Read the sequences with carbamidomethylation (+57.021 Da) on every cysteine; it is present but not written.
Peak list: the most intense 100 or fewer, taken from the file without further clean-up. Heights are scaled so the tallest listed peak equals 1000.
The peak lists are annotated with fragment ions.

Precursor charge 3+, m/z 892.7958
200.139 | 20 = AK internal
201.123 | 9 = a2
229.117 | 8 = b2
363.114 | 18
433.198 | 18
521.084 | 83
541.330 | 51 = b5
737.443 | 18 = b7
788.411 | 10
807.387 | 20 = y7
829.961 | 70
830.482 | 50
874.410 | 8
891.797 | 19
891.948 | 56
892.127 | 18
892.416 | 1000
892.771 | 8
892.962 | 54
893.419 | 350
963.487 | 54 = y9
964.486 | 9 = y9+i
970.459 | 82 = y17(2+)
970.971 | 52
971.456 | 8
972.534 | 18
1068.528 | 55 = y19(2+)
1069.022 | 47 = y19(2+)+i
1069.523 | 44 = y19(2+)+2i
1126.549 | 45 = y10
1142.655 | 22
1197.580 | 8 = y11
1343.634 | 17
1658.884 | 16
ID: DLAKLPVPKEVCEAYGVEGLEFGR
Confidence: strong
Modified residues: only the fixed ones
Molecular formula: C120H190N30O37S
Bonds covered: 7 of 23
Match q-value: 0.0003
Observed mass: 2675.366 Da
Stretches of unproven order: D1-L2, A3-L5, P6-V7, P8-E13, G16-V17, E18-R24

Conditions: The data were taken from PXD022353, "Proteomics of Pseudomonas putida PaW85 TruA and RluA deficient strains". Material from Pseudomonas putida KT2440 was analysed. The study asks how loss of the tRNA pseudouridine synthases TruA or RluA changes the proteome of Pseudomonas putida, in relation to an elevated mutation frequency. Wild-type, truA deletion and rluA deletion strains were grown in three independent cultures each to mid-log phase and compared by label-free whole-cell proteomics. Sample details: strain: PaW85 (KT2440 isogenic); material: whole cells; genotype: rluA deletion; medium: M9 glucose + casamino acids; time: mid-log phase. Digest: trypsin. The instrument in this experiment was LTQ Orbitrap XL.